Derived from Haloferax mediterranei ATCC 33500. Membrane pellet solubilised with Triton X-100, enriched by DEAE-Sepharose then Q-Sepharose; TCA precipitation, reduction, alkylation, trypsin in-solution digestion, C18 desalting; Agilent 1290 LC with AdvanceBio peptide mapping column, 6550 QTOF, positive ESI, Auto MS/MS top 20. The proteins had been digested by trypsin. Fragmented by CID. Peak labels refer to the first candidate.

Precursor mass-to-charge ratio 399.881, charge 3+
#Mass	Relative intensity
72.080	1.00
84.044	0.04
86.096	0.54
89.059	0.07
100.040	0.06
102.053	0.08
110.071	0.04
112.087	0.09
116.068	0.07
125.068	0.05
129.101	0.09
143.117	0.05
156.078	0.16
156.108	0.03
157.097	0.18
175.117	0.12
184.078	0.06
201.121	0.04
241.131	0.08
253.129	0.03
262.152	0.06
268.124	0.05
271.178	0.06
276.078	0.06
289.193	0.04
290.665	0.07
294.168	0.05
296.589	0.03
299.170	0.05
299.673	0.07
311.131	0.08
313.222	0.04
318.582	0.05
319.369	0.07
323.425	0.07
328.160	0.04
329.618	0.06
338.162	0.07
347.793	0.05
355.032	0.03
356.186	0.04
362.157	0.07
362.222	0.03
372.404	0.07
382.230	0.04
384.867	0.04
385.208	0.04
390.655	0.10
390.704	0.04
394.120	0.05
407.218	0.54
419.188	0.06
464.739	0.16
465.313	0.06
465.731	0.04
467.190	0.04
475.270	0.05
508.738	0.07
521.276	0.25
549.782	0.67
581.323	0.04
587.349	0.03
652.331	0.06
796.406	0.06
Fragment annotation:
175.117 y1
294.168 y5++
407.218 y7++
464.739 y8++
521.276 y9++
549.782 y10++
157.097 b2
385.208 b4
796.406 y7-NH3
129.101 a2
72.080 immonium V
84.044 immonium E-H2O
86.096 immonium L/I
102.053 immonium E
112.087 immonium R-NH3
First choice: VGLDPEAANRR [confident]
Modified residues: none | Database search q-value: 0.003 | Source protein: ABC transporter ATP-binding protein (ccmA, I3R8X5) | Taxon: Haloferax mediterranei